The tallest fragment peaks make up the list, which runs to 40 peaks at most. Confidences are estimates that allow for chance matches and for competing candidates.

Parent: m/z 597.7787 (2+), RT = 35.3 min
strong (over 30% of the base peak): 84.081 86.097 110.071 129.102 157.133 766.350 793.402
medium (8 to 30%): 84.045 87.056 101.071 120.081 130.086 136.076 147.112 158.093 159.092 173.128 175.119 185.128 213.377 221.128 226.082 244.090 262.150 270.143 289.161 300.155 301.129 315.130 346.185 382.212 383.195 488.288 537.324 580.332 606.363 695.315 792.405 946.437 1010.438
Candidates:
1) ALDEMM(+15.99)GGLNK | 0.60
2) ALDEM(+15.99)MGGLNK | 0.35
Measured neutral mass: 1193.543 Da
Explained peaks, taking the likeliest candidate: imm. L/I = 86.097, y(1)-18 = 129.102, a(2) = 157.133, y(7) = 766.350, imm. K-17 = 84.081, b(2) = 185.128, y(1) = 147.112, y(9) = 1010.438, y(1)-17 = 130.086, imm. E-18 = 84.045, y(5) = 488.288, b(3) = 300.155, imm. N = 87.056

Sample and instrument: The sample under study is from Maribacter sp. MAR_2009_72. Sample conditions: strain: MAR_2009_72 (DSM 29384); material: cells; medium: HaHa_100V with 0.3 g/L casamino acids; treatment: galactose; dose: 2 g/L; time: harvest at OD600 0.25. The proteins were cleaved with trypsin. Precursors were fragmented using HCD; instrument: Q Exactive HF.